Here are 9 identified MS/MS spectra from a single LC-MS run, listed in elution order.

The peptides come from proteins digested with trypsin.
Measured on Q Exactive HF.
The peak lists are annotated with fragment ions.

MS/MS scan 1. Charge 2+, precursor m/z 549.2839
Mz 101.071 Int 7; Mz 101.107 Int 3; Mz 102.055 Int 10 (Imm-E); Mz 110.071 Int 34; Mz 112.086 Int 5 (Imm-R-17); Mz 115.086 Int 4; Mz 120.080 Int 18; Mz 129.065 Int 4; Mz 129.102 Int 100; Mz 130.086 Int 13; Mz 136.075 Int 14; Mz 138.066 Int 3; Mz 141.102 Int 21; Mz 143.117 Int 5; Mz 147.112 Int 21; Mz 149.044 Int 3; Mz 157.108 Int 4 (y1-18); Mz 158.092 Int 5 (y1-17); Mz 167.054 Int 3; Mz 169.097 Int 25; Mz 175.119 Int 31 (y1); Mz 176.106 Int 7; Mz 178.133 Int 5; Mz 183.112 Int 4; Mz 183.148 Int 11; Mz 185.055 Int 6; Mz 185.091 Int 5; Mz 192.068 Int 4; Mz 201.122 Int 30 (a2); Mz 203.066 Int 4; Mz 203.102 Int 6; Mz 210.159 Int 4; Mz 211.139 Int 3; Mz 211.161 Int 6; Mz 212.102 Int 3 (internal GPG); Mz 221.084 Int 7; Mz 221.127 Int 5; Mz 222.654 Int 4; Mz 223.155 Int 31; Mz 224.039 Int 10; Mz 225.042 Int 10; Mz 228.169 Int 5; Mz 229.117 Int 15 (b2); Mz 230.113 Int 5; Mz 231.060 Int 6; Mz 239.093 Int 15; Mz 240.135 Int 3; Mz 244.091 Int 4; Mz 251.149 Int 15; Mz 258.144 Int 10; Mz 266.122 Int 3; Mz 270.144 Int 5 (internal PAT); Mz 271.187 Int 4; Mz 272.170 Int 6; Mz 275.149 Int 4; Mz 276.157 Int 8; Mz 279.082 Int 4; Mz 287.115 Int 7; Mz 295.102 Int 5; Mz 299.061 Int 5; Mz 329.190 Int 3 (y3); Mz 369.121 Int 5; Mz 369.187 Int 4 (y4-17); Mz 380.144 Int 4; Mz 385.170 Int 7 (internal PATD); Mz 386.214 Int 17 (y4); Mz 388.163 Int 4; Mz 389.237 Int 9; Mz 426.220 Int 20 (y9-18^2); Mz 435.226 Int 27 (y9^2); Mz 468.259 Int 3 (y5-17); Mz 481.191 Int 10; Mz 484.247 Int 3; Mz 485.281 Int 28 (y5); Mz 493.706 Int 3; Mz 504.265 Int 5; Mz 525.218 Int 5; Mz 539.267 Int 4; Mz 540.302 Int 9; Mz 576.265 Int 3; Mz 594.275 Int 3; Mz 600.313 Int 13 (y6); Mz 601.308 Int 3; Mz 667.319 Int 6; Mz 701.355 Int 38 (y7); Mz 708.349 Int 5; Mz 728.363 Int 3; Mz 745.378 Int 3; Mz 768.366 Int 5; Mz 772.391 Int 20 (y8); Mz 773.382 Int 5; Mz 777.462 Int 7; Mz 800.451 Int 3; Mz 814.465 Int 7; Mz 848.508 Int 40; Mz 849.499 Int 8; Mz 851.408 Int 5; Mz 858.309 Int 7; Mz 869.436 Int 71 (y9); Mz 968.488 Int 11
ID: VEPATDVGPGR, probability 99%
Calculated mass: 1096.5513 Da; Precursor mass error: +1.8 ppm; Matched intensity: 34%; Cleavages seen: 8 of 10
Likely also present: KVTTYDIEK [z=2] - y1 147.112, b2 228.169, y2 276.157, y3 389.237, y4 504.265, b6 708.349, y8 968.488

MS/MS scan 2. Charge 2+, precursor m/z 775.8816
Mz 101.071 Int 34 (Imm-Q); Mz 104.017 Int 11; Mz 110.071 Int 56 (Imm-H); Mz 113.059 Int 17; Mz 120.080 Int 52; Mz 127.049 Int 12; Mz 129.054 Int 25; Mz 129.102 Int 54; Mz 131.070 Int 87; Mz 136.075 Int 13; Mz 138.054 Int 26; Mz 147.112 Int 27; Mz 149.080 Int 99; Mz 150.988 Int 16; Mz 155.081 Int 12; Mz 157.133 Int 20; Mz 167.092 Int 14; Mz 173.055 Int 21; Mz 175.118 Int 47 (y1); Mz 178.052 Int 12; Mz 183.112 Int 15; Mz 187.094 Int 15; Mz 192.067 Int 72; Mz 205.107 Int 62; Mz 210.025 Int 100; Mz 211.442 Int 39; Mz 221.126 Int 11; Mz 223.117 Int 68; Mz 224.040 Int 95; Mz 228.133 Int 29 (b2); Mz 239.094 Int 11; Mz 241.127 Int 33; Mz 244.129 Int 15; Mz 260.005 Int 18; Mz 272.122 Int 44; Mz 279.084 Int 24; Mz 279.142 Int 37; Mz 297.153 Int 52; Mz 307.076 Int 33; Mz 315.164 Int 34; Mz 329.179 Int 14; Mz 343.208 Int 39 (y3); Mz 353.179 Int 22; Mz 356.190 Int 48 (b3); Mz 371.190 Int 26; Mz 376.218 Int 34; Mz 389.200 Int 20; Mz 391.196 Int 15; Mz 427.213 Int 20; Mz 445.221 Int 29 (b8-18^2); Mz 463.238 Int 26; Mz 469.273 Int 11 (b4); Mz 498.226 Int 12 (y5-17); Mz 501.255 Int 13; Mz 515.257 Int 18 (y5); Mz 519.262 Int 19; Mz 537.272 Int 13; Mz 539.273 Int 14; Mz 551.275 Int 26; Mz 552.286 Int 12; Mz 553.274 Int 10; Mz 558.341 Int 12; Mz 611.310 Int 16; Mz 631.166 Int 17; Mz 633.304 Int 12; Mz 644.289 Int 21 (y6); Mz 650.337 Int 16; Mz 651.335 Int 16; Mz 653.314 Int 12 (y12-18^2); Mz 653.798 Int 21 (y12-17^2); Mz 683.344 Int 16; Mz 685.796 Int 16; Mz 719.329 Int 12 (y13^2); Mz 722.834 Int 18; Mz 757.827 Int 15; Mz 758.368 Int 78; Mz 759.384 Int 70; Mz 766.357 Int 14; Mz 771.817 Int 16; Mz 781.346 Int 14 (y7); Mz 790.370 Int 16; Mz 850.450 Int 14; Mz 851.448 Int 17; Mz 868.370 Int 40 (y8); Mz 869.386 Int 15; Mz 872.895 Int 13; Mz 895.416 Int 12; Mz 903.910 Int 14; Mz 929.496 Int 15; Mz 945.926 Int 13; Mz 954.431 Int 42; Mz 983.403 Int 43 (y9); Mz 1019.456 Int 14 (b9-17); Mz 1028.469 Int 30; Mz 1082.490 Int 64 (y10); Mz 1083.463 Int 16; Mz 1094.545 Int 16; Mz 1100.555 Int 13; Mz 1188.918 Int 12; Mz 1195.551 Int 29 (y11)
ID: LNQIVDSHEGDAPR, probability 99%
Calculated mass: 1549.7485 Da; Precursor mass error: +0.1 ppm; Matched intensity: 22%; Cleavages seen: 11 of 13

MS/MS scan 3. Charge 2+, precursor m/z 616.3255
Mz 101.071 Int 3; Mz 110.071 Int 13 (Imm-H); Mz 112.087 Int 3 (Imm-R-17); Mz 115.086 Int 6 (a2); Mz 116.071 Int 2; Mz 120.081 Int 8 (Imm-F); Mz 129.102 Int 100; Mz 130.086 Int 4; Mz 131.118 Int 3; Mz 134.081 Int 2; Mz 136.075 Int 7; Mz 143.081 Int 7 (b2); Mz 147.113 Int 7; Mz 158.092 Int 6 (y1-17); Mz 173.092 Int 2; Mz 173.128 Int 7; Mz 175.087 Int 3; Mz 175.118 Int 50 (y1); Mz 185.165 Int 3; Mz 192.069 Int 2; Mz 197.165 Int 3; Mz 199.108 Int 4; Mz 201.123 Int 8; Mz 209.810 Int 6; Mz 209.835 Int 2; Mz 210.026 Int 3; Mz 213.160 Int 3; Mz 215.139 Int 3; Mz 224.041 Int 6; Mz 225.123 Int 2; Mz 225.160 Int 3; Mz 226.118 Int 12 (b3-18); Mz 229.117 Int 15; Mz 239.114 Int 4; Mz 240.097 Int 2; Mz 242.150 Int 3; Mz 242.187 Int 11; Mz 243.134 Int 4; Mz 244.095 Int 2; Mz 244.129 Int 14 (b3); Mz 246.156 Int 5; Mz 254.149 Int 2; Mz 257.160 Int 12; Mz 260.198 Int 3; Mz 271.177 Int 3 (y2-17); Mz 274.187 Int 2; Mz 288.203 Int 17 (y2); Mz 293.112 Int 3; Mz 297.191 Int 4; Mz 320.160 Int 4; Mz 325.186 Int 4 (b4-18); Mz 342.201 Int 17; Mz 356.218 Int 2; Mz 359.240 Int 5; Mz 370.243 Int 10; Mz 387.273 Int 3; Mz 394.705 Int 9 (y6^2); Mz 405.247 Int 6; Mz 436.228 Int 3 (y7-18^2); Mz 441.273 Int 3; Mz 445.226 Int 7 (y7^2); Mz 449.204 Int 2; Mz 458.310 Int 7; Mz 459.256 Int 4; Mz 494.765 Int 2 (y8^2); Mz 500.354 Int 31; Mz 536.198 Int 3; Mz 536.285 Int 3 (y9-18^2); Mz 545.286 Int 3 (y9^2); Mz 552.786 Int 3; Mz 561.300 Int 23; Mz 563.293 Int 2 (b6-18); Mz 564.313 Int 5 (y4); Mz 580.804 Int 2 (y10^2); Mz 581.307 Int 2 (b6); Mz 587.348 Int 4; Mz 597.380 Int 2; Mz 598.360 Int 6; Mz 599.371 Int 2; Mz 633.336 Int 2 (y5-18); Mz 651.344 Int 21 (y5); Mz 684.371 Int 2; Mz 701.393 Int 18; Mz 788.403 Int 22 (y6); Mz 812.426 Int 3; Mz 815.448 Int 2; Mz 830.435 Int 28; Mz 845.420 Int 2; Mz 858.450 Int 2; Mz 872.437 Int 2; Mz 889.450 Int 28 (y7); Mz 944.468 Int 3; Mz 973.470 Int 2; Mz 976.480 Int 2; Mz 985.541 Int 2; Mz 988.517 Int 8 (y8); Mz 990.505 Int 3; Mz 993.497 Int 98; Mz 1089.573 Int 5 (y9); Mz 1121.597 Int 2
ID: AATVTHSFEIR, probability 99%
Calculated mass: 1230.6357 Da; Precursor mass error: +0.6 ppm; Matched intensity: 32%; Cleavages seen: 9 of 10

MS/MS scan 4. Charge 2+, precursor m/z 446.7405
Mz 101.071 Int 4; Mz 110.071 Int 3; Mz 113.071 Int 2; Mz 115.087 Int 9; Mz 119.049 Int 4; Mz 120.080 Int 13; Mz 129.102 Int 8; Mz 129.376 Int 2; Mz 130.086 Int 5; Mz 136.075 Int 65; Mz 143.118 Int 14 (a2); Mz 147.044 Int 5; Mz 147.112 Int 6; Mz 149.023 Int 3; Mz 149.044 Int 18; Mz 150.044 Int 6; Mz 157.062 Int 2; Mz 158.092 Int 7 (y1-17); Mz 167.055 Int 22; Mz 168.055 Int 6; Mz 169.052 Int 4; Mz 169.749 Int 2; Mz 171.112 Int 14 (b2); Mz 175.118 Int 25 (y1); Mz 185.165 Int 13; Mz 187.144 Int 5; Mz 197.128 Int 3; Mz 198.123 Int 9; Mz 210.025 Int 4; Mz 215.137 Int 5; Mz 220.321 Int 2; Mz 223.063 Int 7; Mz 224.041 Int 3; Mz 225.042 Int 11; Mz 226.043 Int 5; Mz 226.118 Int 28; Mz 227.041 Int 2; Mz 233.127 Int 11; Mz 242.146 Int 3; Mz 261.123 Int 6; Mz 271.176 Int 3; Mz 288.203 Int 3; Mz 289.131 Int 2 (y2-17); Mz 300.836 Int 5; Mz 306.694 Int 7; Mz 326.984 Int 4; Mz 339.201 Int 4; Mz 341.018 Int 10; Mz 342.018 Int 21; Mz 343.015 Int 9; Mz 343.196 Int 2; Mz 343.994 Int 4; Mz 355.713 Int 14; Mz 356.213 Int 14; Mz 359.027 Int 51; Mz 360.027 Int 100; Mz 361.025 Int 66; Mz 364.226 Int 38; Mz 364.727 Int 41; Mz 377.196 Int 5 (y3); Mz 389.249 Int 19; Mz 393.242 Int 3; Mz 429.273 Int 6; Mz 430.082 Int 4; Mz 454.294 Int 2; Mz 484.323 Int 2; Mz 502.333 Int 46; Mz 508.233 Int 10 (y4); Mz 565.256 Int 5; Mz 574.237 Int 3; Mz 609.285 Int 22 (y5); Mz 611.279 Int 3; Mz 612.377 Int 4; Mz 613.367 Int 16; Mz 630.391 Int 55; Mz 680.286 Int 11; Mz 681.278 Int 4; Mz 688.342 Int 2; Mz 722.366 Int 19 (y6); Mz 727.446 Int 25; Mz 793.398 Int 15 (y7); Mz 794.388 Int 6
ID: VALTMAMR, probability 90%
Calculated mass: 891.4670 Da; Precursor mass error: -0.7 ppm; Matched intensity: 13%; Cleavages seen: 6 of 7
Likely also present: YPQLTIR [z=2] - b2 261.123, y2 288.203, y3 389.249, y4 502.333, y5 630.391, y6 727.446

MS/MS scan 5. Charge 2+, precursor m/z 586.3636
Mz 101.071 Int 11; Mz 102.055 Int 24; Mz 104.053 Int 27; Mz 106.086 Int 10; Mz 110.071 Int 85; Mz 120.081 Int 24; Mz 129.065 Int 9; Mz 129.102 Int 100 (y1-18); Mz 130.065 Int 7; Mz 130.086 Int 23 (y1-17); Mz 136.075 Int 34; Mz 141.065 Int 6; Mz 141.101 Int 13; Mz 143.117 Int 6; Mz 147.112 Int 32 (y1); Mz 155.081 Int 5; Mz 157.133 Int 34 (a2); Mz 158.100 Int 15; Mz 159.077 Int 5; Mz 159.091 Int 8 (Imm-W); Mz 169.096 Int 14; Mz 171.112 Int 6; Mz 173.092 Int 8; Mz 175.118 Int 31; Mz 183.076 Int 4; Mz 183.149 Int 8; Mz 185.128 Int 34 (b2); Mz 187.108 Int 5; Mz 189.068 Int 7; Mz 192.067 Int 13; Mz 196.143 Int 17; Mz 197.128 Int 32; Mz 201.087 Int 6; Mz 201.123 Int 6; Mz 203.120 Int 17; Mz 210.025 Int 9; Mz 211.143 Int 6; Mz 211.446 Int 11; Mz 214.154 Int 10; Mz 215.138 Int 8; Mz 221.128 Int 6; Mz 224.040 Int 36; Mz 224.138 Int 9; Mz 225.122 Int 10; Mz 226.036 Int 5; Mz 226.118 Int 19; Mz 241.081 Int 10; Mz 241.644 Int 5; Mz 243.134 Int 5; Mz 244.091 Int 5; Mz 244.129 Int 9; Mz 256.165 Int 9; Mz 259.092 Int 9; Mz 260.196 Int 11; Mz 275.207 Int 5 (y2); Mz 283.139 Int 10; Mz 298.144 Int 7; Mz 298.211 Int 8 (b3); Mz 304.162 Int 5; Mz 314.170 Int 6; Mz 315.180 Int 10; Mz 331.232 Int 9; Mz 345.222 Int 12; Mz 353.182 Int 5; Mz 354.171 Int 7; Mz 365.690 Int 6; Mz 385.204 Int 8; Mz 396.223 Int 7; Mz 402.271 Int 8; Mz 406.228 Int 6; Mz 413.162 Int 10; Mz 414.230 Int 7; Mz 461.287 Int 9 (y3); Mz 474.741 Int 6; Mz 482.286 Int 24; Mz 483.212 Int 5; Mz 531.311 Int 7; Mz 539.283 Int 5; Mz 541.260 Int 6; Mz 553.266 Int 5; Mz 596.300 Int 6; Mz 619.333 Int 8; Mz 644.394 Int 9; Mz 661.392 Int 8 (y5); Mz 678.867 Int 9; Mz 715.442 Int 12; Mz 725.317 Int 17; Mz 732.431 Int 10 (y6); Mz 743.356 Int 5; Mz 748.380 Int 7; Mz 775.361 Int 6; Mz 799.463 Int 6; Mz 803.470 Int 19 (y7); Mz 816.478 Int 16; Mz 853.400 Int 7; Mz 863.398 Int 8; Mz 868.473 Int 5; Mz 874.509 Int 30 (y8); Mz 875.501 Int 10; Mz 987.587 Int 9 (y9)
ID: LAIAAASIWKK, probability 99%
Calculated mass: 1170.7125 Da; Precursor mass error: +0.1 ppm; Matched intensity: 25%; Cleavages seen: 8 of 10

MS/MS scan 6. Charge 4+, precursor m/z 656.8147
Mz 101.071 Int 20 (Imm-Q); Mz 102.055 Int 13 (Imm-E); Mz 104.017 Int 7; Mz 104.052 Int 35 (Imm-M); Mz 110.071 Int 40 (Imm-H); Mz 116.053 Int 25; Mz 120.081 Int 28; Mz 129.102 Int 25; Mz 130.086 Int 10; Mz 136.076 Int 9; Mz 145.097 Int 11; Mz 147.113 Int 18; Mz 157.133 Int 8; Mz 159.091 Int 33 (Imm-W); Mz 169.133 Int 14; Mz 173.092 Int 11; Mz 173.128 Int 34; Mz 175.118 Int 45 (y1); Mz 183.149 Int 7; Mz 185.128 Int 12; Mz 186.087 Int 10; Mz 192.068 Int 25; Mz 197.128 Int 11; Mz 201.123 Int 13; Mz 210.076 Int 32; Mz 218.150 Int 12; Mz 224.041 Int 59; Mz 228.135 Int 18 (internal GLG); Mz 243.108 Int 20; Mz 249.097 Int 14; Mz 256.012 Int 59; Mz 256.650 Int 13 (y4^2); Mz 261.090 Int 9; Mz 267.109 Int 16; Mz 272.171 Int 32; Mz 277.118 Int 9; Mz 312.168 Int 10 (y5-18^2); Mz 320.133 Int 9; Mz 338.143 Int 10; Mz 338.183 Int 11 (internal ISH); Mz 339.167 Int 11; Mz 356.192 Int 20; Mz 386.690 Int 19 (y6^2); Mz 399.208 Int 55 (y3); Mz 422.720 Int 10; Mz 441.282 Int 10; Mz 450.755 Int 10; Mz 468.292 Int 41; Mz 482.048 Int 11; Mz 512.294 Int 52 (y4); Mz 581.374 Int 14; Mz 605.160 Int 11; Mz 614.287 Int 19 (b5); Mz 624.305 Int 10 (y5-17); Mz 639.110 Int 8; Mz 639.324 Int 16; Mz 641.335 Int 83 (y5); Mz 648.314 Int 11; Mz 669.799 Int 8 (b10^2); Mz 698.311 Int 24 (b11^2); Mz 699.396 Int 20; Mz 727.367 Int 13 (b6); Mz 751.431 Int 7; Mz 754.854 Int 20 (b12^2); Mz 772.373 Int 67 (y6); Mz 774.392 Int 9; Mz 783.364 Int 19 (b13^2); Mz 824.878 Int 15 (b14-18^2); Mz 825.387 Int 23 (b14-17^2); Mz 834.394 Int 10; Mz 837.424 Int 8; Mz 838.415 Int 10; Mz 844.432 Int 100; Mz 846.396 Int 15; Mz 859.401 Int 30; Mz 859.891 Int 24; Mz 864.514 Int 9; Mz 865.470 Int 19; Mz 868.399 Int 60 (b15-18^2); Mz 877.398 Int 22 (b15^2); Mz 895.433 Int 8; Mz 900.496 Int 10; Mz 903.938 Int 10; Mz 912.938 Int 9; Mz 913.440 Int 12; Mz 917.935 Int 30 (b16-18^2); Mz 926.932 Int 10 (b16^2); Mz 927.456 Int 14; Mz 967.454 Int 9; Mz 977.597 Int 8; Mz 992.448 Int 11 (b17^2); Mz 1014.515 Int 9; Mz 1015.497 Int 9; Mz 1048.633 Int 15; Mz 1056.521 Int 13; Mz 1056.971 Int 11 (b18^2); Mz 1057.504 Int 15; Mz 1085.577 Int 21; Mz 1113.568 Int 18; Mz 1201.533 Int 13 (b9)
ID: RAEQELC[+71.0371]NWHGLGTSVMEISHR, probability 90%

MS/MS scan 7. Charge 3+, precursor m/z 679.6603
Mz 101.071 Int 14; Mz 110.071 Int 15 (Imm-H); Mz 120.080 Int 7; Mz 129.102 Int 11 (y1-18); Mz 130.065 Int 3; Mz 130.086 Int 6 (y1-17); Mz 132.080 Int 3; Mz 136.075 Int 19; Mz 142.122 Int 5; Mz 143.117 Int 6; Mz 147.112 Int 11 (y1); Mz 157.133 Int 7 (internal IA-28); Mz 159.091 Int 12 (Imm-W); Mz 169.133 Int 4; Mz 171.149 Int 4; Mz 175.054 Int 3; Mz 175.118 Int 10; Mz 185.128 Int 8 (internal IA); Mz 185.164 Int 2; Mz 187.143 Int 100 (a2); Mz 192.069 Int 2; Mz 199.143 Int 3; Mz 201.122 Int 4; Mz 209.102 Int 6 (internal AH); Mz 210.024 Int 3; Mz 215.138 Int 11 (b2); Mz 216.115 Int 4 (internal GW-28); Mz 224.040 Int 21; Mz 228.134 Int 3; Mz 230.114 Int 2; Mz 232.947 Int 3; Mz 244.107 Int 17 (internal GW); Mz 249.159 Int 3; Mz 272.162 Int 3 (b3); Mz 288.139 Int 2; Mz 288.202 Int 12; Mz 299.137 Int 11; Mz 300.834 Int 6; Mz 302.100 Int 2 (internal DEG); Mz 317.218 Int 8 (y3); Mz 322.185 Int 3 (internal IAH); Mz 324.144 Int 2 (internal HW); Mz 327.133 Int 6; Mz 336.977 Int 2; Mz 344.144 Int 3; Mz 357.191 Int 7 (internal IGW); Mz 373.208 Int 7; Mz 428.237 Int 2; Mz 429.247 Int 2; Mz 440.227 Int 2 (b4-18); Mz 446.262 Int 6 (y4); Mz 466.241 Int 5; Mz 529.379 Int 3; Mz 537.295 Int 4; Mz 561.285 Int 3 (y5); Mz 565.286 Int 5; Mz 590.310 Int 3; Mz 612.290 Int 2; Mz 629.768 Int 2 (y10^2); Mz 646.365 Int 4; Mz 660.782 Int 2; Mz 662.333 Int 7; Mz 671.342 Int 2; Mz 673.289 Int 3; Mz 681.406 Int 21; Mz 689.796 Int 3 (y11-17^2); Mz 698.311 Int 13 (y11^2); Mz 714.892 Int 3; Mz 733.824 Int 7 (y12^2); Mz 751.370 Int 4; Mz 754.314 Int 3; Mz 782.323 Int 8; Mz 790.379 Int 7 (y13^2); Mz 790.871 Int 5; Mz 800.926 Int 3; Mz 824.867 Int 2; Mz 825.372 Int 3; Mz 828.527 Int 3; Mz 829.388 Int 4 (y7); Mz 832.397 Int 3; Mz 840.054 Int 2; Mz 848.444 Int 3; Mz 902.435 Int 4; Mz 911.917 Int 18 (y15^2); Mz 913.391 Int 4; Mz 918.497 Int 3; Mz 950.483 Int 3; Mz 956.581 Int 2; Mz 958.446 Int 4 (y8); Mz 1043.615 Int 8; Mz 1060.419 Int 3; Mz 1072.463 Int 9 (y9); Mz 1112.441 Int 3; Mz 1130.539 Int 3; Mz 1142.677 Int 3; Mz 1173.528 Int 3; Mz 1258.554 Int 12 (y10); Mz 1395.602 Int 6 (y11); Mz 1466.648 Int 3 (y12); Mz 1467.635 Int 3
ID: TIGWIAHWNEMHDEGIK, probability 99%
Calculated mass: 2035.9574 Da; Precursor mass error: +0.8 ppm; Matched intensity: 50%; Cleavages seen: 13 of 16

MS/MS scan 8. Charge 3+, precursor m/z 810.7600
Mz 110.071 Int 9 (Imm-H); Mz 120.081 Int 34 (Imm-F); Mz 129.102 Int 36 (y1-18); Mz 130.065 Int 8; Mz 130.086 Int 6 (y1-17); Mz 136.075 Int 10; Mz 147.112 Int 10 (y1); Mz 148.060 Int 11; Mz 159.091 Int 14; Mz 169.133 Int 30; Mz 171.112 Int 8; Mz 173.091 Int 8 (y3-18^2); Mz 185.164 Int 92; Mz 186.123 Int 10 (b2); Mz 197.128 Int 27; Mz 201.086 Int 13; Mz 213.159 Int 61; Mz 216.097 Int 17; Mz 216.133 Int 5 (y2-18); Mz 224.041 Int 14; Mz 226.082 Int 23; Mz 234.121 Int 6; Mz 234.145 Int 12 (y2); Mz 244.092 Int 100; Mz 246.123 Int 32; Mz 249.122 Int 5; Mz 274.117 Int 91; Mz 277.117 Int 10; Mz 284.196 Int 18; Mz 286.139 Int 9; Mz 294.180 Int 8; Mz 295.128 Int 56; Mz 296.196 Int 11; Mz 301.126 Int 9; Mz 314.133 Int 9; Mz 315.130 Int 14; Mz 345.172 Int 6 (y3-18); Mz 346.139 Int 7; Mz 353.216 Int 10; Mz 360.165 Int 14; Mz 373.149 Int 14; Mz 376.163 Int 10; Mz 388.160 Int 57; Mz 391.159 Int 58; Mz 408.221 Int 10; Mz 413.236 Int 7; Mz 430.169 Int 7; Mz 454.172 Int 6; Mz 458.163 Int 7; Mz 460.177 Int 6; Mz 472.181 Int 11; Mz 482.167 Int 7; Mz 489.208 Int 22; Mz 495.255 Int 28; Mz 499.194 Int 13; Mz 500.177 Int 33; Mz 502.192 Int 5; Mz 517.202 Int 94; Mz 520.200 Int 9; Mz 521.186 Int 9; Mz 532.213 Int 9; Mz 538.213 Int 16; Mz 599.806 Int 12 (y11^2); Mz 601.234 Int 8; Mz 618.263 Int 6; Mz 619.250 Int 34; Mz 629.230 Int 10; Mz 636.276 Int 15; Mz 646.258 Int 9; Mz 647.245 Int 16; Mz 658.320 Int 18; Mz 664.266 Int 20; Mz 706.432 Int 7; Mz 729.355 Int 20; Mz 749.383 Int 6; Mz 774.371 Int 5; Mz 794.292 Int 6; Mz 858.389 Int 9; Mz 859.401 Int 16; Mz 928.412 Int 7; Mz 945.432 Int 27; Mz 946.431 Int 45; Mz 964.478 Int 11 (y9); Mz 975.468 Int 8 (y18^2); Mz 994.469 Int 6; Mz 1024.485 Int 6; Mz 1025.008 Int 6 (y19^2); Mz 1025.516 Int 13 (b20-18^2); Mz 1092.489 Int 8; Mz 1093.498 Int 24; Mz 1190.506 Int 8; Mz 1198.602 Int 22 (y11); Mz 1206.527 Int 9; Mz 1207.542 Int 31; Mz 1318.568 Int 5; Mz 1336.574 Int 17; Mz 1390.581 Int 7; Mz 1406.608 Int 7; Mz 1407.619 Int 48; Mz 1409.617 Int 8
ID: GKPVVGIGEFTFPHSSSNLIESK, probability 90%
Calculated mass: 2429.2591 Da; Precursor mass error: -0.4 ppm; Matched intensity: 11%; Cleavages seen: 7 of 22

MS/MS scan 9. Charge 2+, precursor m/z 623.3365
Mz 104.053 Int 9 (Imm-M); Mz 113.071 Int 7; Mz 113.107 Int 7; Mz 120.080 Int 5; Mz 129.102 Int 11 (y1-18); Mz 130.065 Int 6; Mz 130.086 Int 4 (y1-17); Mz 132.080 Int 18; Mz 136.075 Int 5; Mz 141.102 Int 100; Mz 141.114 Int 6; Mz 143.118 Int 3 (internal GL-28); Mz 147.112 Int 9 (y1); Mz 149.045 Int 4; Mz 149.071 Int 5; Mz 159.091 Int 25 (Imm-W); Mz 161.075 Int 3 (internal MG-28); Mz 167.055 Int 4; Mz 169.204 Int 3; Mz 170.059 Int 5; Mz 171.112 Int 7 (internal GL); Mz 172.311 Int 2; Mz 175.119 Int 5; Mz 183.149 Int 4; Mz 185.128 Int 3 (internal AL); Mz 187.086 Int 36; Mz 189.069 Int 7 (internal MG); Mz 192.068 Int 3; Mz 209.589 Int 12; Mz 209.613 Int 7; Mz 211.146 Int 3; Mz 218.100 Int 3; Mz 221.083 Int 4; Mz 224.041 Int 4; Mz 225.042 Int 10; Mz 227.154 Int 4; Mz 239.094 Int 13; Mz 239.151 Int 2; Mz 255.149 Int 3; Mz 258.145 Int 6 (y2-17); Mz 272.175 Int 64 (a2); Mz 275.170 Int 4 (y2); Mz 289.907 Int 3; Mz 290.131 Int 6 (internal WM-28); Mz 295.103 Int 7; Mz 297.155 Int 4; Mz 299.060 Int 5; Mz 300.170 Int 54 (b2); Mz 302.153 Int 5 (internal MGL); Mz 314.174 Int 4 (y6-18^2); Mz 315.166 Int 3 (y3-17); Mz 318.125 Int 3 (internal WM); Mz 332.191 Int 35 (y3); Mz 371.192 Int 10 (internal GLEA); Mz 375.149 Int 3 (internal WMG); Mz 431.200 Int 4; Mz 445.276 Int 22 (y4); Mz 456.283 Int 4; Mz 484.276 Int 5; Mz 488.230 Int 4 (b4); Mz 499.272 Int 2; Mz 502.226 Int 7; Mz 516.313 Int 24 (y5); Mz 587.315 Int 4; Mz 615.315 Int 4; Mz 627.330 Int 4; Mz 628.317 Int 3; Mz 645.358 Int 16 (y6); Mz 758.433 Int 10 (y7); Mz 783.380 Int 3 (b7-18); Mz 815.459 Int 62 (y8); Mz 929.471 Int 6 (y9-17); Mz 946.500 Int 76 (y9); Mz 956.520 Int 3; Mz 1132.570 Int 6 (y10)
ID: LWMGLEALGQK, probability 99%
Calculated mass: 1244.6587 Da; Precursor mass error: -0.2 ppm; Matched intensity: 59%; Cleavages seen: 10 of 10